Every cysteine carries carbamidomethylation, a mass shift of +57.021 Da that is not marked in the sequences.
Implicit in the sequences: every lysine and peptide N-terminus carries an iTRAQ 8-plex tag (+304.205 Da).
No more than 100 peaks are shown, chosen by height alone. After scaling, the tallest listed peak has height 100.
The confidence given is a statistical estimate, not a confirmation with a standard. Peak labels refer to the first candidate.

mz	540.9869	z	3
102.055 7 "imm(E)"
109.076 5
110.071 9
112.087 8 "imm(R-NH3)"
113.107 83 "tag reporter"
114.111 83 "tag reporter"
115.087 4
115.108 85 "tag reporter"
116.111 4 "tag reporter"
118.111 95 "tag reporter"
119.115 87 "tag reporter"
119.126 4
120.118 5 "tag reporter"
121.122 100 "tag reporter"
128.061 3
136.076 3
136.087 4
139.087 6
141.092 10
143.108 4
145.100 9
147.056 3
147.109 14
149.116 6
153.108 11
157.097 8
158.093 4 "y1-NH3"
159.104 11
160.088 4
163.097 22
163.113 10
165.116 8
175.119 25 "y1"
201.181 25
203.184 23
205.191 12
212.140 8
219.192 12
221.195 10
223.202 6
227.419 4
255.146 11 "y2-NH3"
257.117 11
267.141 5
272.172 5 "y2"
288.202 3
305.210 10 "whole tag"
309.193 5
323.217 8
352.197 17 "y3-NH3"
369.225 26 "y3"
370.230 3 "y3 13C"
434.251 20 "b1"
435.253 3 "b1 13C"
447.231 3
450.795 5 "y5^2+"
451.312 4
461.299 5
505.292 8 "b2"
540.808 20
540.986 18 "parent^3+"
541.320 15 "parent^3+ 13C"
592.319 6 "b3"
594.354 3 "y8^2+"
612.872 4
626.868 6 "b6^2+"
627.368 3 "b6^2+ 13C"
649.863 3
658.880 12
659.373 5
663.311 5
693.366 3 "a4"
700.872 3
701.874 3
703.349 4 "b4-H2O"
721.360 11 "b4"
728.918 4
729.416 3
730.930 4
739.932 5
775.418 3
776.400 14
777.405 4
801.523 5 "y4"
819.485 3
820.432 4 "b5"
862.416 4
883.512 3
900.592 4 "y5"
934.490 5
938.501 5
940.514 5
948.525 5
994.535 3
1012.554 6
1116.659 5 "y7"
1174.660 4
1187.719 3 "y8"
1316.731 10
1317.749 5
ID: EASEVKPPR (99%)
PTMs: only the fixed ones
Elemental formula: C57[13C]14H121N19[15N]2O21
Calculated mass: 1619.9456 Da
Precursor error: -4.2 ppm
Explained intensity: 64%
Bonds covered: 8 of 8
Residues the ladder does not order: none

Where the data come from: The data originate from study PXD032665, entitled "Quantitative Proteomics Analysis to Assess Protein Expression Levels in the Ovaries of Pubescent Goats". Source species: Capra hircus. Experimental condition: strain: Anhui white goat; material: ovary; itraq mix: prepubertal and pubertal ovaries. Digestion: trypsin. Measured on Q Exactive HF.